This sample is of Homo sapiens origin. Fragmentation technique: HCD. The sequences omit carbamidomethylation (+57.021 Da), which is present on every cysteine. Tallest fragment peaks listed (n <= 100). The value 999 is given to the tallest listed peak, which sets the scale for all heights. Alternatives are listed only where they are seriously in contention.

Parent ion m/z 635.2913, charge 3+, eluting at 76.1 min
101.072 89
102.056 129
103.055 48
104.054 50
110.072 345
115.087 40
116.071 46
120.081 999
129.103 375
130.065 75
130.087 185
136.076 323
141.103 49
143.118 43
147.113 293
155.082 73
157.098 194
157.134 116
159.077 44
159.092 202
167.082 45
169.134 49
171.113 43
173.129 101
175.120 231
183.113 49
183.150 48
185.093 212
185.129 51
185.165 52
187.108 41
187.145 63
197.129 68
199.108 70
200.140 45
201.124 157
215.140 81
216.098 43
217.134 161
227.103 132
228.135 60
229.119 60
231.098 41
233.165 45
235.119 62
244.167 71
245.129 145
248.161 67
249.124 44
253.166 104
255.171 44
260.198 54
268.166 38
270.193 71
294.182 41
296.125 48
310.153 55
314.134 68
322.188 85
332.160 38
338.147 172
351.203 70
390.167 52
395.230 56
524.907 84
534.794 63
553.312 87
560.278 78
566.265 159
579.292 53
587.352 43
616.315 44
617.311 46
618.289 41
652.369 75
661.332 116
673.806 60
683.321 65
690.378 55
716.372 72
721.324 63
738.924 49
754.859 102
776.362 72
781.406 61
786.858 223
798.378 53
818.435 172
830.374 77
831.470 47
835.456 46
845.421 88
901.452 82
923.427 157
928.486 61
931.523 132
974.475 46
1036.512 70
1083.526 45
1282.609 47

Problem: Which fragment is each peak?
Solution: 147.113 y1 +K, 248.161 y2 +T, 395.230 y3 +F, 661.332 y5 +HE, 776.362 y6 +D, 923.427 y7 +F, 1036.512 y8 +I, 673.806 y10++ +YM[+15.9949], 786.858 y12++ +PE, 524.907 y12+++, 830.374 y13++ +S, 245.129 b2 +FP, 332.160 b3 +S, 721.324 b6 +PEY, 129.103 y1-H2O, 130.087 y1-NH3, 116.071 y2-NH3++, 1282.609 y10-CH4SO, 754.859 y12-CH4SO++, 798.378 y13-CH4SO++, 217.134 a2, 296.125 internal SPE-H2O, 314.134 internal SPE, 390.167 internal PEY, 102.056 Imm-E, 104.054 Imm-M, 110.072 Imm-H, 120.081 Imm-F, 136.076 Imm-Y

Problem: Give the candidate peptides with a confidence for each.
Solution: FPSPEYM[+15.9949]IFDHEFTK
How sure: 99%
Next best: none in contention